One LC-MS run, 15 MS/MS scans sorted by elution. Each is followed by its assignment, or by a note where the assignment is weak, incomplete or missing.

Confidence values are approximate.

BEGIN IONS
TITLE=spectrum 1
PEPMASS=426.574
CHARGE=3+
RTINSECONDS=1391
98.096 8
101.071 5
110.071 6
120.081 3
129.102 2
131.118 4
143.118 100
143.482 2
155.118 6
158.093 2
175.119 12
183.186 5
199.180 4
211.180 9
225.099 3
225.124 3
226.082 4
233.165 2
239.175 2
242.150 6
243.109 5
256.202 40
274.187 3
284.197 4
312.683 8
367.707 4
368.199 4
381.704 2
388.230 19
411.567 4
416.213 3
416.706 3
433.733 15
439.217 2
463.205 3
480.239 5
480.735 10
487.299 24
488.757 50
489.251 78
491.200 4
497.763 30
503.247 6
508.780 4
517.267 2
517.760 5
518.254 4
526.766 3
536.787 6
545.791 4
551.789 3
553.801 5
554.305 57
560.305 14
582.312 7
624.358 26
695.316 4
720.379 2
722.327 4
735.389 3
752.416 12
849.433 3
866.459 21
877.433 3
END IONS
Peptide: unidentified

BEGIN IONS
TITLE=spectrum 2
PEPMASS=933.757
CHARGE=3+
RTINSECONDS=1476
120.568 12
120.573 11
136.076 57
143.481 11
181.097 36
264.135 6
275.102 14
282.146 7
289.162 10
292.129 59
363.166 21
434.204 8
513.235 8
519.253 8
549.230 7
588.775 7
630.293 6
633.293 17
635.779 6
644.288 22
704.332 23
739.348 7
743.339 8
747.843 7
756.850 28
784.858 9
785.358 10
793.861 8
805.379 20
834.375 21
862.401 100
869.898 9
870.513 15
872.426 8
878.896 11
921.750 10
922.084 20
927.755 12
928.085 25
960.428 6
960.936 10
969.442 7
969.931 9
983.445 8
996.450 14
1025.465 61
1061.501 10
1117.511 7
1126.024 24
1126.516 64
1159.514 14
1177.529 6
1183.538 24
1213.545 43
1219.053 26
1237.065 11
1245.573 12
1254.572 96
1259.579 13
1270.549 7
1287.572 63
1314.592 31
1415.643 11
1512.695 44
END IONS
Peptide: YQAADERPNNQPTTSTYGTANTENR (0.99)
Matched peaks:
136.076,Y immonium
264.135,a2
275.102,b2-NH3
289.162,y2
292.129,b2
363.166,b3
434.204,b4
513.235,y9^2+
519.253,y4
549.230,b5
633.293,y5
635.779,b11-NH3^2+
644.288,b11^2+
704.332,y6
743.339,b13^2+
747.843,y14-H2O^2+
756.850,y14^2+
784.858,b14-H2O^2+
785.358,b14-NH3^2+
793.861,b14^2+
805.379,y7
834.375,b7
862.401,y8
878.896,b16-H2O^2+
927.755,precursor-H2O^3+
928.085,precursor-NH3^3+
960.428,b17-H2O^2+
960.936,b17-H2O^2+ 13C
969.442,b17^2+
983.445,y18^2+
1025.465,y9
1061.501,y19^2+
1117.511,y20-NH3^2+
1126.024,y20^2+
1126.516,y10
1159.514,b10
1183.538,y21^2+
1213.545,y11
1219.053,y22^2+
1245.573,y23-H2O^2+
1254.572,y23^2+
1259.579,a11
1270.549,b11-NH3
1287.572,b11
1314.592,y12
1415.643,y13
1512.695,y14

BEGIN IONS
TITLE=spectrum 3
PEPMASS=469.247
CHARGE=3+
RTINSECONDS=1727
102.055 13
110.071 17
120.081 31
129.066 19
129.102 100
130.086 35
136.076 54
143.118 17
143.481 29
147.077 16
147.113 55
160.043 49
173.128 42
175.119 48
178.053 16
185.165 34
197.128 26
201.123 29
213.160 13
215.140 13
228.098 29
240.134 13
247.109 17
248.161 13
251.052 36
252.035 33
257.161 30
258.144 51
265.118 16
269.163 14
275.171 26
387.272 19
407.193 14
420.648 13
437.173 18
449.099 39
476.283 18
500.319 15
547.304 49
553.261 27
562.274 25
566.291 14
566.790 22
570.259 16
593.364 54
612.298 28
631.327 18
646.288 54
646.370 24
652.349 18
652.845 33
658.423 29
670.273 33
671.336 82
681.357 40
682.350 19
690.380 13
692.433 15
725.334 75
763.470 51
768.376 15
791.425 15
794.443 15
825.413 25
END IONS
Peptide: TAT(-h2o)ENLIKYDQK (0.50); alternatively TATE(-h2o)NLIKYDQK (0.25); alternatively T(-h2o)ATENLIKYDQK (0.05)
Matched peaks (top candidate):
102.055,E immonium
129.102,y1-H2O
130.086,y1-NH3
136.076,Y immonium
147.113,y1
257.161,y2-H2O
258.144,y2-NH3
275.171,y2
407.193,int KYD
553.261,y4
566.291,b10^2+
612.298,b6
652.845,y11^2+
681.357,y5
794.443,y6

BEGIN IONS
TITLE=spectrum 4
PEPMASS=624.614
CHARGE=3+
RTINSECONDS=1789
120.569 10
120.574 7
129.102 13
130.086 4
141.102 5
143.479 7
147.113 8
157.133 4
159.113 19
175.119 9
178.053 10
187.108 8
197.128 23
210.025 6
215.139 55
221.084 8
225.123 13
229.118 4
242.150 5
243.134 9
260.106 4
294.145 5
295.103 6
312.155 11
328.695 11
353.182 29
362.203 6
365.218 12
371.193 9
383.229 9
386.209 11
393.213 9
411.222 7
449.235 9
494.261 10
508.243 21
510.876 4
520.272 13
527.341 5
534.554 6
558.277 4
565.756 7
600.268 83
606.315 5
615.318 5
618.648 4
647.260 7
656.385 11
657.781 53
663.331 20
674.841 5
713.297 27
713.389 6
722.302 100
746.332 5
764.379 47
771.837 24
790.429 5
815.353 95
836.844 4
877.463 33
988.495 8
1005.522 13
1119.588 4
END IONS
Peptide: ELSVEDS(-h2o)DEDDEPVRR (0.80); alternatively ELSVEDSD(-h2o)EDDEPVRR (0.05)
Matched peaks (top candidate):
159.113,int SV-CO
175.119,y1
187.108,int SV
197.128,int PV
215.139,a2
225.123,b2-H2O
229.118,int VE
243.134,b2
312.155,b3-H2O
328.695,y5^2+
386.209,y6^2+
411.222,b4-H2O
508.243,y8^2+
527.341,y4
558.277,b5
565.756,y9^2+
600.268,y10^2+
656.385,y5
657.781,y11^2+
713.297,y12-H2O^2+
722.302,y12^2+
771.837,y13^2+
815.353,y14^2+

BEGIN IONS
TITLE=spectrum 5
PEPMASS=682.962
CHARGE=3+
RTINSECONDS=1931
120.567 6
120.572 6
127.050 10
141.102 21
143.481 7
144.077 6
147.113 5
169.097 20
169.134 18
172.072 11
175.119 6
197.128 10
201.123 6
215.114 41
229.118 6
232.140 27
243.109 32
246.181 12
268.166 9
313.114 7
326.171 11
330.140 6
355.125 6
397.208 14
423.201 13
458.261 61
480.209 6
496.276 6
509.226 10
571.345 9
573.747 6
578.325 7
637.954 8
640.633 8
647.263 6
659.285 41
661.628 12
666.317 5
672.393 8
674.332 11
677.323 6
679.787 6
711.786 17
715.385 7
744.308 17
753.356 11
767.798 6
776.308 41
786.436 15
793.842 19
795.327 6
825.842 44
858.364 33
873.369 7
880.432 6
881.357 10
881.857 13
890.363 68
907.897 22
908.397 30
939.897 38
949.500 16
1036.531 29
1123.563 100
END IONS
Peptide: APVEVEEM(ox)EGDNNRNDGR (0.99)
Matched peaks:
141.102,a2
169.097,b2
169.134,int PV-CO
175.119,y1
197.128,int PV
201.123,int VE-CO
215.114,y2-NH3
229.118,int VE
232.140,y2
268.166,b3
326.171,int PVE
330.140,y3-NH3
397.208,b4
423.201,y7^2+
496.276,b5
509.226,y9^2+
573.747,y10^2+
647.263,y11^2+
659.285,y17^3+
661.628,precursor-CH4SO^3+
679.787,y12-CH4SO^2+
711.786,y12^2+
744.308,y13-CH4SO^2+
767.798,y13-NH3^2+
776.308,y13^2+
793.842,b14^2+
825.842,y14^2+
858.364,y15-CH4SO^2+
881.357,y15-H2O^2+
881.857,y15-NH3^2+
890.363,y15^2+
907.897,y16-CH4SO^2+
908.397,y16-CH4SO^2+ 13C
939.897,y16^2+

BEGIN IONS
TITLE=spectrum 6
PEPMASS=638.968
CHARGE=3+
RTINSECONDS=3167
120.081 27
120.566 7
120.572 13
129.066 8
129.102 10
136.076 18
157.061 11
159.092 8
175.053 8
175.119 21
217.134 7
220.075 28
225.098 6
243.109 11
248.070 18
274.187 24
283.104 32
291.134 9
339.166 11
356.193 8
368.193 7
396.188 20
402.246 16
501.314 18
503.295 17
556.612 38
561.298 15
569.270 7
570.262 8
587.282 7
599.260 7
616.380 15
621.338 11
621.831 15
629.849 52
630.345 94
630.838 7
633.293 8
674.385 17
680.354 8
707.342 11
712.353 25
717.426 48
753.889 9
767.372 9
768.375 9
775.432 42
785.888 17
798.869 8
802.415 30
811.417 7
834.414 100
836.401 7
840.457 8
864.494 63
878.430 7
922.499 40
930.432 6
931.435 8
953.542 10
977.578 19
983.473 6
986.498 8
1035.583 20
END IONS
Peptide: C(cam)SPFGM(ox)EHLD(-h2o)EIVVQR (0.50); alternatively C(cam)SPFGM(ox)EHLDE(-h2o)IVVQR (0.35)
Matched peaks (top candidate):
120.081,F immonium
175.119,y1
220.075,a2
248.070,b2
402.246,y3
501.314,y4
556.612,y14^3+
633.293,precursor-NH3^3+
680.354,y12-CH4SO^2+
712.353,y12^2+
753.889,y13-CH4SO^2+
785.888,y13^2+
802.415,y14-CH4SO^2+
834.414,y14^2+
840.457,y7
953.542,y8

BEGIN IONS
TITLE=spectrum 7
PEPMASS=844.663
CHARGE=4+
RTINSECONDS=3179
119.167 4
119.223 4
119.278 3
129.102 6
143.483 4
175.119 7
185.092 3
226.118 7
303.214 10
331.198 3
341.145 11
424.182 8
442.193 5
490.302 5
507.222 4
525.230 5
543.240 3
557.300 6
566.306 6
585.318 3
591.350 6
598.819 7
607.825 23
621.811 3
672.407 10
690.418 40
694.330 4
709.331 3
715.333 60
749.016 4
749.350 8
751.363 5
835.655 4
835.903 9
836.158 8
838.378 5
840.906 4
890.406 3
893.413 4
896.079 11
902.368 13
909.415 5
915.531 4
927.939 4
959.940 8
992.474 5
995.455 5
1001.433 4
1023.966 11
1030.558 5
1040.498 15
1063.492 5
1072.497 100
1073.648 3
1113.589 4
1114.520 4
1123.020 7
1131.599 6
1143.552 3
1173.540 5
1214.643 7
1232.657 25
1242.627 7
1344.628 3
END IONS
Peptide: KTIFTVPQDTTPGATSNDLHHLVSVM(ox)C(triox)DKR (0.85)
Matched peaks:
175.119,y1
226.118,int PQ
303.214,y2
341.145,int PQD
442.193,int PQDT
490.302,b4
543.240,int PQDTT
557.300,b10-H2O^2+
566.306,b10^2+
591.350,b5
607.825,b11-H2O^2+
672.407,b6-H2O
690.418,b6
715.333,y19^3+
749.016,y20^3+
749.350,y20^3+ 13C
751.363,y12^2+
896.079,y24^3+
902.368,y7
909.415,y15^2+
915.531,b8
927.939,y16-CH4SO^2+
959.940,y16^2+
995.455,y17^2+
1001.433,y8
1023.966,y18^2+
1030.558,b9
1040.498,y19-CH4SO^2+
1063.492,y19-H2O^2+
1072.497,y19^2+
1113.589,b10-H2O
1114.520,y9
1123.020,y20^2+
1131.599,b10
1173.540,y21^2+
1214.643,b11-H2O
1232.657,b11

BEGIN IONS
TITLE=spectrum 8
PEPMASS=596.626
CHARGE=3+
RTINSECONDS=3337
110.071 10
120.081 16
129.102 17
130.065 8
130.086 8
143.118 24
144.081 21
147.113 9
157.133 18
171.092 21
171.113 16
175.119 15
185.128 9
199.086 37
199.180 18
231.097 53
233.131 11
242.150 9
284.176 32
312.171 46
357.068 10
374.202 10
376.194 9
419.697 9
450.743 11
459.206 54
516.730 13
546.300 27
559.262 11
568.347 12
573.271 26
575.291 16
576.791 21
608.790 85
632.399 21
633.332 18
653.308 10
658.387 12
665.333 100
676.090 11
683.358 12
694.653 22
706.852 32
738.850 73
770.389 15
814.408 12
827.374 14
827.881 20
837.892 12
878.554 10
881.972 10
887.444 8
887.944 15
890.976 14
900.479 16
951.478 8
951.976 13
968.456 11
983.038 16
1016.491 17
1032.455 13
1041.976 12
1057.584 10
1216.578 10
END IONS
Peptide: (fo)-LWMIALDM(ox)SHGINSR (0.75)
Matched peaks:
110.071,H immonium
175.119,y1
376.194,y3
459.206,b3
516.730,y9^2+
546.300,y5
573.271,y10^2+
575.291,precursor-CH4SO^3+
576.791,y11-CH4SO^2+
608.790,y11^2+
633.332,y12-CH4SO^2+
665.333,y12^2+
683.358,y6
770.389,y7
968.456,y9-CH4SO
1032.455,y9
1216.578,y11

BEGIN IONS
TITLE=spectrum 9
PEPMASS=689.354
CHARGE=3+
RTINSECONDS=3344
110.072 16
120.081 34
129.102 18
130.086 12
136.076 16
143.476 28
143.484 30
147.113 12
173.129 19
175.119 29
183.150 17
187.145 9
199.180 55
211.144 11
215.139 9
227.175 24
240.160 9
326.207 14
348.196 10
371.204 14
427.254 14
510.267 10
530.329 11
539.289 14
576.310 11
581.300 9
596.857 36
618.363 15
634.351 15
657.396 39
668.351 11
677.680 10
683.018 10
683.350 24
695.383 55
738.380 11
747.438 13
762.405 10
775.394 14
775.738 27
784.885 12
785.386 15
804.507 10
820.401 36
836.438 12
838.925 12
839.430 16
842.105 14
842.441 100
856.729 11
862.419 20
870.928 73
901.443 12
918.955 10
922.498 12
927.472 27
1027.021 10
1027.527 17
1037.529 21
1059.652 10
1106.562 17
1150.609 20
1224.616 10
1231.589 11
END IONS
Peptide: (fo)-LALTASHINQM(ox)FPNIHSK (0.85)
Matched peaks:
110.072,H immonium
120.081,F immonium
129.102,y1-H2O
130.086,y1-NH3
147.113,y1
187.145,int LT-CO
215.139,int LT
326.207,b3
348.196,y6^2+
371.204,y3
427.254,b4
539.289,b10^2+
581.300,y5-NH3
683.350,precursor-H2O^3+
695.383,y6
784.885,y13^2+
785.386,y13^2+ 13C
820.401,y14^2+
838.925,y15-CH4SO^2+
839.430,b15-H2O^2+
862.419,y15-NH3^2+
870.928,y15^2+
918.955,y16-NH3^2+
927.472,y16^2+
1224.616,b11
1231.589,y10

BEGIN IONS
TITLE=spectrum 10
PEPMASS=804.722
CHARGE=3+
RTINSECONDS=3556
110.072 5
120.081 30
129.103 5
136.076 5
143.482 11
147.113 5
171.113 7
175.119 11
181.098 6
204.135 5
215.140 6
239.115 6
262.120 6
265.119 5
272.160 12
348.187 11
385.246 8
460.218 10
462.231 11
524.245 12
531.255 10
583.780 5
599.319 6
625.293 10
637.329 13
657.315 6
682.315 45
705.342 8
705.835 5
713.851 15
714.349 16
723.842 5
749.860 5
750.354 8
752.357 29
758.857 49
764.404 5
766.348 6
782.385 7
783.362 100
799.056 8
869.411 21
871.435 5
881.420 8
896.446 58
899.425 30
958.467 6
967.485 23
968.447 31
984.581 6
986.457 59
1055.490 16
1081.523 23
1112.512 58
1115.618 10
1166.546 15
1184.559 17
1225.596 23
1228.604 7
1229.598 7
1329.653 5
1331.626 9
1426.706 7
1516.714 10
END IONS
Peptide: HTD(cam)ILDFSPTFNAITGYNGSGK (0.60); alternatively H(cam)TDILDFSPTFNAITGYNGSGK (0.10)
Matched peaks (top candidate):
110.072,H immonium
120.081,F immonium
129.103,y1-H2O
136.076,Y immonium
147.113,y1
204.135,y2
215.140,int IT
239.115,b2
262.120,int FN
272.160,int ITG
348.187,y4
460.218,int PTFN
462.231,y5
524.245,b4
531.255,int PTFNA
583.780,b10-H2O^2+
625.293,y6
637.329,b5
657.315,b11-H2O^2+
682.315,y7
705.342,y14-NH3^2+
713.851,y14^2+
714.349,y14^2+ 13C
752.357,b6
758.857,b13^2+
783.362,y8
871.435,a7
881.420,b7-H2O
896.446,y9
899.425,b7
958.467,a8
967.485,y10
968.447,b8-H2O
986.457,b8
1081.523,y11
1166.546,b10-H2O
1184.559,b10
1228.604,y12
1229.598,y12 13C
1329.653,y13
1331.626,b11
1426.706,y14
1516.714,b13

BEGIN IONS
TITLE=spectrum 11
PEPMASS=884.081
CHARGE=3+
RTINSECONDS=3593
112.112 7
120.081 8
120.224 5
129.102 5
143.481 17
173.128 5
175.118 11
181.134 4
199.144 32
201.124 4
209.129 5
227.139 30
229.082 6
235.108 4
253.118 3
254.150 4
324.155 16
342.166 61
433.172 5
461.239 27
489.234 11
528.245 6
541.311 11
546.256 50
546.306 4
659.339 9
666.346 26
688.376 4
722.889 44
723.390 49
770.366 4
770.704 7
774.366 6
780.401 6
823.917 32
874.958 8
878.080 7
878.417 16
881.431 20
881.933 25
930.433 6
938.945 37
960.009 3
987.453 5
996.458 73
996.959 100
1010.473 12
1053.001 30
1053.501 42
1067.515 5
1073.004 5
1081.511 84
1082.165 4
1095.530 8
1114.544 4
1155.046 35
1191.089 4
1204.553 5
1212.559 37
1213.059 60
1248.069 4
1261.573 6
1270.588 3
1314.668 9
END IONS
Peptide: (+26)-LSDFGLDDDSDLPEFNRFPPATR (0.85)
Matched peaks:
112.112,a1
120.081,F immonium
175.118,y1
199.144,a2
209.129,b2-H2O
227.139,b2
324.155,b3-H2O
342.166,b3
461.239,a4
489.234,b4
528.245,b5-H2O
541.311,y5
546.256,b5
659.339,b6
666.346,y11^2+
688.376,y6
722.889,y12^2+
723.390,y12^2+ 13C
770.366,y20^3+
770.704,y20^3+ 13C
774.366,b7
780.401,y13^2+
823.917,y14^2+
878.080,precursor-H2O^3+
878.417,precursor-NH3^3+
881.431,y15^2+
881.933,y15^2+ 13C
930.433,y16-NH3^2+
938.945,y16^2+
987.453,y17-H2O^2+
996.458,y17^2+
996.959,y17^2+ 13C
1053.001,y18^2+
1053.501,y18^2+ 13C
1073.004,y19-NH3^2+
1081.511,y19^2+
1155.046,y20^2+
1212.559,y21^2+
1213.059,y21^2+ 13C
1314.668,y11-NH3

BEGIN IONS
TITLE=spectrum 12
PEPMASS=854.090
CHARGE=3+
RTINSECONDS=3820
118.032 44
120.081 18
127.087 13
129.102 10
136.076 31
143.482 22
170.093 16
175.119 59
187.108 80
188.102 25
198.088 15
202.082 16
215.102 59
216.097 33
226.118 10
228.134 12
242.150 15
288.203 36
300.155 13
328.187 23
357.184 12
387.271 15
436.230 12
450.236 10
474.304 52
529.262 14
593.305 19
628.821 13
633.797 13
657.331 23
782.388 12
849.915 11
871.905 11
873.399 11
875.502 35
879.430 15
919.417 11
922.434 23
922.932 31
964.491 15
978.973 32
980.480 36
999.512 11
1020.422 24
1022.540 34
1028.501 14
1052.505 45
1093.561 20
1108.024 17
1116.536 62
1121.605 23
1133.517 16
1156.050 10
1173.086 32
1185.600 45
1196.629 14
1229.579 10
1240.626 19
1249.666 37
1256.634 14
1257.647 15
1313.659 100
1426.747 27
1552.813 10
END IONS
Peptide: (cam)-SAIQFLTTFLDNNRHGHDFNR (0.30)
Matched peaks:
120.081,F immonium
175.119,y1
188.102,a2
198.088,b2-H2O
216.097,b2
436.230,y3
633.797,y10^2+
782.388,y19^3+
871.905,y14^2+
922.434,y15^2+
922.932,y15^2+ 13C
978.973,y16^2+
1052.505,y17^2+
1108.024,y18-NH3^2+
1116.536,y18^2+
1173.086,y19^2+

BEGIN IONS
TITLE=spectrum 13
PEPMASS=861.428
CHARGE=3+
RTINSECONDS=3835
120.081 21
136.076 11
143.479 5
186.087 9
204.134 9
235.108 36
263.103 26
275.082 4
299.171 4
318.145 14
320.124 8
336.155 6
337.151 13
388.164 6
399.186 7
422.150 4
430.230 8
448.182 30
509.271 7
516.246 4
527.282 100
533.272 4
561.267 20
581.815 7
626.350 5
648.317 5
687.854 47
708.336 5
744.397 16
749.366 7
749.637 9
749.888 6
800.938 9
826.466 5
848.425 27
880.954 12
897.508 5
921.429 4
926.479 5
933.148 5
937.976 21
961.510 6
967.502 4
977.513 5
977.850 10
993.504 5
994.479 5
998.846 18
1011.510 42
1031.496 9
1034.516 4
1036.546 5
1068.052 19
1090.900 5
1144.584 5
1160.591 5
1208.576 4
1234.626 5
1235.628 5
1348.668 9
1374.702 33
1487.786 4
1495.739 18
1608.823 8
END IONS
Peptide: DFGQIFNC(cam)LLPDAH(cam)ASLVPPEGK (0.70)
Matched peaks:
120.081,F immonium
186.087,int GQ
204.134,y2
235.108,a2
263.103,b2
275.082,int NC(cam)
299.171,int GQI
320.124,b3
388.164,int NC(cam)L
422.150,int FNC(cam)
430.230,y4
448.182,b4
509.271,y5-H2O
527.282,y5
533.272,a5
561.267,b5
581.815,y11^2+
626.350,y6
687.854,y13^2+
708.336,b6
744.397,y14^2+
800.938,y15^2+
826.466,y8
880.954,y16^2+
897.508,y9
937.976,y17^2+
1011.510,y18^2+
1068.052,y19^2+
1160.591,y21^2+
1208.576,b10
1374.702,y13
1487.786,y14

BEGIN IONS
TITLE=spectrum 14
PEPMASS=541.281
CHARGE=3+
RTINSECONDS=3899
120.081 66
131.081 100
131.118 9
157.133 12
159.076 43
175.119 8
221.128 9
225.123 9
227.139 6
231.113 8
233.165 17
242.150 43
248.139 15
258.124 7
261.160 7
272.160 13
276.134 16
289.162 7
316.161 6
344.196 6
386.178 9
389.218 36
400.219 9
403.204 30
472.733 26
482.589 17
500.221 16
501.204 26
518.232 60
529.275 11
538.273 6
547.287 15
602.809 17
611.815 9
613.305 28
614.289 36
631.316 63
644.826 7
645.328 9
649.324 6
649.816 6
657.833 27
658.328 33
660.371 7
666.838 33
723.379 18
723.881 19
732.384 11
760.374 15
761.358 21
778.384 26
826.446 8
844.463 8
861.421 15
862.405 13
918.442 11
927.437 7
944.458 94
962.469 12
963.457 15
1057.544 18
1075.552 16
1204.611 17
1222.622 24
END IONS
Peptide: SAIQFLTT(-h2o)FLDNNR (0.85); alternatively SAIQFLT(-h2o)TFLDNNR (0.05)
Matched peaks (top candidate):
120.081,F immonium
131.081,a2
159.076,b2
175.119,y1
231.113,int T(-h2o)F
233.165,int FL-CO
242.150,int IQ
248.139,int QF-CO
261.160,int FL
272.160,b3
276.134,int QF
289.162,y2
316.161,y5^2+
344.196,int T(-h2o)FL
386.178,y3-NH3
389.218,int IQF
400.219,b4
403.204,y3
472.733,y8-H2O^2+
500.221,y4-H2O
501.204,y4-NH3
518.232,y4
529.275,b5-H2O
547.287,b5
602.809,y10-H2O^2+
611.815,y10^2+
613.305,y5-H2O
614.289,y5-NH3
631.316,y5
660.371,b6
666.838,y11-H2O^2+
723.379,y12-H2O^2+
723.881,y12-H2O^2+ 13C
732.384,y12^2+
760.374,y6-H2O
761.358,y6-NH3
778.384,y6
826.446,b8-H2O
844.463,b8
861.421,y7
944.458,y8-H2O
962.469,y8
1057.544,y9-H2O
1075.552,y9
1204.611,y10-H2O
1222.622,y10

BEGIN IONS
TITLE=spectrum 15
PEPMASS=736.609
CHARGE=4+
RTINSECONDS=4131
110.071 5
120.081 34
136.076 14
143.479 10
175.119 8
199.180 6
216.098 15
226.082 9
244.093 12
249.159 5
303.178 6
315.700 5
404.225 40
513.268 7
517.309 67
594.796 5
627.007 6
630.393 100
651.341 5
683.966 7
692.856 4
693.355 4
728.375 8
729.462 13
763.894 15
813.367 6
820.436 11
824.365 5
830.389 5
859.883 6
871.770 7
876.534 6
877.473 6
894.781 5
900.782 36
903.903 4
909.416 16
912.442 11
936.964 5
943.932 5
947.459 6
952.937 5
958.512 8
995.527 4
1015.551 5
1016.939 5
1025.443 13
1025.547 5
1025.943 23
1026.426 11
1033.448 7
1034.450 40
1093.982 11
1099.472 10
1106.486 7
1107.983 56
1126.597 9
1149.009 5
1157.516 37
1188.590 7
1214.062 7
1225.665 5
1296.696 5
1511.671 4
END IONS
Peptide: NESGEDHSVDVELVHAVSM(diox)FVILTQR (0.90)
Matched peaks:
110.071,H immonium
120.081,F immonium
175.119,y1
216.098,a2
226.082,b2-H2O
244.093,b2
303.178,y2
315.700,y5^2+
404.225,y3
517.309,y4
630.393,y5
729.462,y6
824.365,b15^2+
859.883,b16^2+
871.770,y23^3+
876.534,y7
900.782,y24^3+
909.416,b17^2+
943.932,b18-H2O^2+
952.937,b18^2+
1025.443,b19-H2O^2+
1025.943,b19-NH3^2+
1034.450,b19^2+
1099.472,b20-NH3^2+
1107.983,b20^2+
1126.597,y9
1149.009,b21-NH3^2+
1157.516,b21^2+
1214.062,b22^2+
1225.665,y10
1296.696,y11

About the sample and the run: Origin (species): Caenorhabditis elegans. Recorded for this sample: treatment: BS3 cross-linking; dose: 0.5 mM BS3; extract: in-gel trypsin digest of cross-linked bands. Proteins were proteolysed with trypsin. The mass spectrometer was Orbitrap Ascend.